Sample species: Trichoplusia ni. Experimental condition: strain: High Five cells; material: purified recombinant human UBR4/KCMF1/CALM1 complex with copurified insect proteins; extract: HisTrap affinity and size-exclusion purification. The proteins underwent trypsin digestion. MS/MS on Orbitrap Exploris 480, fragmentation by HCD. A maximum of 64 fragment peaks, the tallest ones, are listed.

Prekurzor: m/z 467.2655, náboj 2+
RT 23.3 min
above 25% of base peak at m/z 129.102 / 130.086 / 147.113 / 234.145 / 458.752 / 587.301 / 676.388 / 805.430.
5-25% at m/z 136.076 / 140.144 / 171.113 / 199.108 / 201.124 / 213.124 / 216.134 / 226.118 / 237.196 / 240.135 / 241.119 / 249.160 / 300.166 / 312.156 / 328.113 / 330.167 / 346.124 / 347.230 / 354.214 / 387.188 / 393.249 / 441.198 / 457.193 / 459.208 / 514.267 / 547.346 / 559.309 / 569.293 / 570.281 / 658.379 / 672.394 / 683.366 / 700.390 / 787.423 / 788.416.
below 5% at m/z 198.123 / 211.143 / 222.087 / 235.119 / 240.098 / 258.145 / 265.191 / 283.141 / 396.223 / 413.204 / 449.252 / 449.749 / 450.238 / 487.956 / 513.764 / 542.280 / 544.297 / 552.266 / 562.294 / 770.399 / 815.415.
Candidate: KEESLISK (very high)
PTMs: none
Elemental formula: C40H72N10O15
Theoretical neutral mass: 932.5179 Da
Mass error: -1.5 ppm
Share of listed intensity explained: 77%
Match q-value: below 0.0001
Protein: Maternal protein tudor-like isoform X1 (LOC113498000, A0A7E5VZE7)
Position in protein: 2170-2177
Precursor neutral mass: 932.516 Da
Stretches of unproven order: S4-L5
Explained peaks: y1-H2O+ 129.102, y1-NH3+ 130.086, y1+ 147.113, int SL 201.124, y2-H2O+ 216.134, y2+ 234.145, b2-H2O+ 240.135, b2-NH3+ 241.119, b2+ 258.145, int ESL-H2O 312.156, int EES-H2O 328.113, int ESL 330.167, int EES 346.124, y3+ 347.230, b3+ 387.188, b4-NH3+ 457.193, precursor-NH3++ 458.752, int EESL 459.208, y5+ 547.346, a5+ 559.309, b5-H2O+ 569.293, b5-NH3+ 570.281, b5+ 587.301, y6-H2O+ 658.379, a6+ 672.394, y6+ 676.388, b6-NH3+ 683.366, b6+ 700.390, b7-NH3+ 770.399, b7+ 787.423, y7+ 805.430